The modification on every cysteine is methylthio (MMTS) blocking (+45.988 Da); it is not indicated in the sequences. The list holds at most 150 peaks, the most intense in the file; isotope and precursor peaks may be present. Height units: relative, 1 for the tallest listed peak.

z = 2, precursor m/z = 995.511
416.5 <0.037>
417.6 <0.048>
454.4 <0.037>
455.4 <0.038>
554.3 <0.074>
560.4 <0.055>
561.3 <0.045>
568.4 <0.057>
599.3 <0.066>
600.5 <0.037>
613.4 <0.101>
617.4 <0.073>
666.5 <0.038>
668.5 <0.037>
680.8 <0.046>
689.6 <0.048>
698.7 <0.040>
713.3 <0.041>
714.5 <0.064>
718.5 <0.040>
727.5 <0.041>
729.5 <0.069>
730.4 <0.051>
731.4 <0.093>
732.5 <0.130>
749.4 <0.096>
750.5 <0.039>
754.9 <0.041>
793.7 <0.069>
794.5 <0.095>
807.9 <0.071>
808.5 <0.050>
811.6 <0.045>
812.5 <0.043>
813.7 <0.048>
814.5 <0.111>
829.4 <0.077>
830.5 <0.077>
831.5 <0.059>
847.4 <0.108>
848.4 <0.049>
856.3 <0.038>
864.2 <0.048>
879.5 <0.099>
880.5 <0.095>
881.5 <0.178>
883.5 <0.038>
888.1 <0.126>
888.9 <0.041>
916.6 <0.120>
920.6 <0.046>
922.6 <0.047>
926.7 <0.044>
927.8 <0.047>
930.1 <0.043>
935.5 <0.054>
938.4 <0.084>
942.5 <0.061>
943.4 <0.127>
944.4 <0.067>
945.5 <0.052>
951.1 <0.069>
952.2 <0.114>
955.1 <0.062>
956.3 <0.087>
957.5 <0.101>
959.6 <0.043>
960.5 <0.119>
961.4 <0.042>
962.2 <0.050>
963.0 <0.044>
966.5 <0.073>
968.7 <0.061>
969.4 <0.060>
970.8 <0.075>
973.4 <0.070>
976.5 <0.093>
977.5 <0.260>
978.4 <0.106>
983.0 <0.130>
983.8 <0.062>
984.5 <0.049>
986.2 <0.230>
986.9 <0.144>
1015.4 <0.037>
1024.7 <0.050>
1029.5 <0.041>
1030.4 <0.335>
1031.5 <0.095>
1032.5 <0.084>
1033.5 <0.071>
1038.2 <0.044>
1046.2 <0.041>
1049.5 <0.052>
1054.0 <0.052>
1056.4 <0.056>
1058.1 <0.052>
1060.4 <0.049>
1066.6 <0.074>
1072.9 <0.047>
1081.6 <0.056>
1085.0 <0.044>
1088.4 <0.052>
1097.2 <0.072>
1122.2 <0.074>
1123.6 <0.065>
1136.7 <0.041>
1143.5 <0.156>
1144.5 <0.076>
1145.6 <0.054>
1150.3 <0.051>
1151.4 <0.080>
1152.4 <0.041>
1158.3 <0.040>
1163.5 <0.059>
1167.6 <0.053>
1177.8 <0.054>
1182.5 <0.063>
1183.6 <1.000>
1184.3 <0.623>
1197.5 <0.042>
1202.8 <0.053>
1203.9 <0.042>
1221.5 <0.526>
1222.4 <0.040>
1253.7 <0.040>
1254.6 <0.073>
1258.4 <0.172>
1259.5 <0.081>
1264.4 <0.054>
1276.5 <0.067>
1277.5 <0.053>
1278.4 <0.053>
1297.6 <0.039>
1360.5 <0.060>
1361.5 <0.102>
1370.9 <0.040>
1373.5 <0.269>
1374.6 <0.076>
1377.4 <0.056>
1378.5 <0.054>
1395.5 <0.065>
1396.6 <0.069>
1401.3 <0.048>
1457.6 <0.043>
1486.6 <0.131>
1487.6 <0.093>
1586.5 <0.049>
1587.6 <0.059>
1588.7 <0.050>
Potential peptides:
1. EVFKLDDISESNPLEVR (confidence 99%)
Chemical formula: C87H140N22O31; Protein's organism: Bemisia tabaci; Measured neutral mass: 1989.007 Da; Order not fixed by the main ion series: E1-V2, F3-K4, S11-N12, P13-L14, E15-R17
Labelled peaks: 599.3 -> b5-18; 613.4 -> y5; 617.4 -> b5; 732.5 -> b6; 794.5 -> b14^2+; 814.5 -> y7; 829.4 -> b7-18; 847.4 -> b7; 848.4 -> b7 isotope; 881.5 -> y15^2+; 942.5 -> b8-18; 943.4 -> y8; 944.4 -> y8 isotope; 960.5 -> b8; 961.4 -> b8 isotope; 1029.5 -> b9-18; 1030.4 -> y9; 1031.5 -> y9 isotope; 1143.5 -> y10; 1144.5 -> y10 isotope; 1258.4 -> y11; 1259.5 -> y11 isotope; 1360.5 -> b12-17; 1373.5 -> y12; 1374.6 -> y12 isotope; 1457.6 -> b13-17; 1486.6 -> y13; 1487.6 -> y13 isotope

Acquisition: Organism: Bemisia tabaci. Adults ground in liquid nitrogen, TCA-acetone precipitation, urea solubilisation, DTT reduction, MMTS blocking, trypsin digestion, SPE desalting; nanoLC C18 on LTQ Orbitrap Velos, top-10 DDA, triplicate injections with blanks. The sample: material: whole adult insects; medium: cotton seedlings. The digest was prepared with trypsin. Note that the instrument was LTQ Orbitrap Velos. Fragment m/z values are accurate only to about 0.5.